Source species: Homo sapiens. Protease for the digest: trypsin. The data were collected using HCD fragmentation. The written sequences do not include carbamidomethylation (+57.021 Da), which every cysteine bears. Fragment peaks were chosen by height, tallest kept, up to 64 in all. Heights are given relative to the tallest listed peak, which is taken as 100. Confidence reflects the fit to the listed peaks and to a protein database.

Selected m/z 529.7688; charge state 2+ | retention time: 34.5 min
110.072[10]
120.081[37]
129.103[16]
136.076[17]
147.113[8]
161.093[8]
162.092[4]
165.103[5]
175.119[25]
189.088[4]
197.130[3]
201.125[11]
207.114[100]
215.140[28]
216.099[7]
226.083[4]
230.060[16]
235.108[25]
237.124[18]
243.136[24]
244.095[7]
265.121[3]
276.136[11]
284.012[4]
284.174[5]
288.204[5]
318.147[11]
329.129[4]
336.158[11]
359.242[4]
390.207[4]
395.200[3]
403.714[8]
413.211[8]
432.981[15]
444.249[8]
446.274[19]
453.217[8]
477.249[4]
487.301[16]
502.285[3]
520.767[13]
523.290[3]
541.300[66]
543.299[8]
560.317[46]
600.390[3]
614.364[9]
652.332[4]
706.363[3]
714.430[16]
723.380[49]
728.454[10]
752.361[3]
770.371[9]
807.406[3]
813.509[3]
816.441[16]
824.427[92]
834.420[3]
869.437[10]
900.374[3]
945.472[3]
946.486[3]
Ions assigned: 120.081 is immonium F, 136.076 is immonium Y, 175.119 is y1, 207.114 is a2, 235.108 is b2, 237.124 is int TY-CO, 265.121 is int TY, 288.204 is y2, 318.147 is b3-H2O, 336.158 is b3, 359.242 is y3, 403.714 is y7-H2O²⁺, 446.274 is y4, 477.249 is y8-H2O²⁺, 520.767 is p-H2O²⁺, 560.317 is y5, 723.380 is y6, 807.406 is y7-NH3, 824.427 is y7
Assignment: SFTYNSALR (99%)
Error: +3.6 ppm | Matched intensity: 54% | Neutral mass: 1057.523 Da